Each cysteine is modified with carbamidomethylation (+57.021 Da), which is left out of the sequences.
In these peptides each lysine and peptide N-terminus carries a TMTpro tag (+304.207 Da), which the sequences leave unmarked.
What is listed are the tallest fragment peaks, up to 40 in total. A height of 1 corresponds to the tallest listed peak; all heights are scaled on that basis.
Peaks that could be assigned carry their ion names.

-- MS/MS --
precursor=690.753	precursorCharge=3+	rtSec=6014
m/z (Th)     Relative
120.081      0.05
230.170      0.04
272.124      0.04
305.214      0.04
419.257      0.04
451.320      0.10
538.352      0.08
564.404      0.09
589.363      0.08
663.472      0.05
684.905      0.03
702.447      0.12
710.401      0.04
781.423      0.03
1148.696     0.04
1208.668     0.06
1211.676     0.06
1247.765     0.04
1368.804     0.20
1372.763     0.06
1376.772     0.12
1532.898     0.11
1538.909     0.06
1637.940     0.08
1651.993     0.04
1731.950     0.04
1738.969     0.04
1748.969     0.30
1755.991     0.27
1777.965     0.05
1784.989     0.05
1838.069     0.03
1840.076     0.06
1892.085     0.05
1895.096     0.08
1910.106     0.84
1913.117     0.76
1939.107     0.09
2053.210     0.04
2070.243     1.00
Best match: unassigned
Measured neutral mass: 2069.237 Da

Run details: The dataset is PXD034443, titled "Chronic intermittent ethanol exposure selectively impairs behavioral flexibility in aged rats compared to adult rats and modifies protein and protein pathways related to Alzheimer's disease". Sampled organism(s): Rattus norvegicus. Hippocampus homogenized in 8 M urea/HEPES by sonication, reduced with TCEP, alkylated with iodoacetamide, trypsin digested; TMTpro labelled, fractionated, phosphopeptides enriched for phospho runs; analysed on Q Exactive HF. Experimental condition: material: hippocampus; time: aged (70 weeks old at start); tmt mix: ethanol gavage and water gavage rats; fraction: 22. Enzyme used for proteolysis: trypsin. Acquisition instrument: Q Exactive HF.